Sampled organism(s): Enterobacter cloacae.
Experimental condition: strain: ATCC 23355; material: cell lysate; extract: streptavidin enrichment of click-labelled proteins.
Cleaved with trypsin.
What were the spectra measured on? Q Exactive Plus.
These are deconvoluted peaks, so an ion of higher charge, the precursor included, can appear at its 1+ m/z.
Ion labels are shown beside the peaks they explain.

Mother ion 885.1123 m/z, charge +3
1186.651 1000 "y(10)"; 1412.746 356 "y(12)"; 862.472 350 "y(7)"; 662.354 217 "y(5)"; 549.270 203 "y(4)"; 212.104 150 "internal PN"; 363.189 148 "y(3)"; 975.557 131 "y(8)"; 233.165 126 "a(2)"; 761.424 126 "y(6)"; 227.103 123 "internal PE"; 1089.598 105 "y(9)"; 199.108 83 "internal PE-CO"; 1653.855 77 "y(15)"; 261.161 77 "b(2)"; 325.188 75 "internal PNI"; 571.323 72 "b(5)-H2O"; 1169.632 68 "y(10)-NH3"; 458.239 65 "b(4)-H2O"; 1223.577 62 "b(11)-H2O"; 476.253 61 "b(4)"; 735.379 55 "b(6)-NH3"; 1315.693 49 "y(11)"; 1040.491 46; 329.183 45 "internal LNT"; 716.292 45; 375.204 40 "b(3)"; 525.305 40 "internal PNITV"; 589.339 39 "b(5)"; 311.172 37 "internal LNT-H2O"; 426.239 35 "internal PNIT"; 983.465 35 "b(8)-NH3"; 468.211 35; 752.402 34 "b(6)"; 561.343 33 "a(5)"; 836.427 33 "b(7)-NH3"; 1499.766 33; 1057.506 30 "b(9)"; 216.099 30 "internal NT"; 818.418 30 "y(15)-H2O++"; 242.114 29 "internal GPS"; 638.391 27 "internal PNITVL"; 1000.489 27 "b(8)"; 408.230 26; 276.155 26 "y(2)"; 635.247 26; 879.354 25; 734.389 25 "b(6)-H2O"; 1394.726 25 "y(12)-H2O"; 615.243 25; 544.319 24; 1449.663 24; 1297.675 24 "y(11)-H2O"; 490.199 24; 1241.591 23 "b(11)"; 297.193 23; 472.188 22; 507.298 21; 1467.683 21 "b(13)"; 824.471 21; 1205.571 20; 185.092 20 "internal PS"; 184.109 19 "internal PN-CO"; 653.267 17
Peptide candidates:
1) FLNTLYTM[Oxidation]GPSPEPNITVLWSEK - secure
Modifications: oxidation on M8 | Calculated mass: 2652.3145 Da | Explained intensity: 91% | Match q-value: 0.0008 | Measured neutral mass: 2652.315 Da | Order taken from the database: F1-L2, T7-M8, P10-S11, E22-K23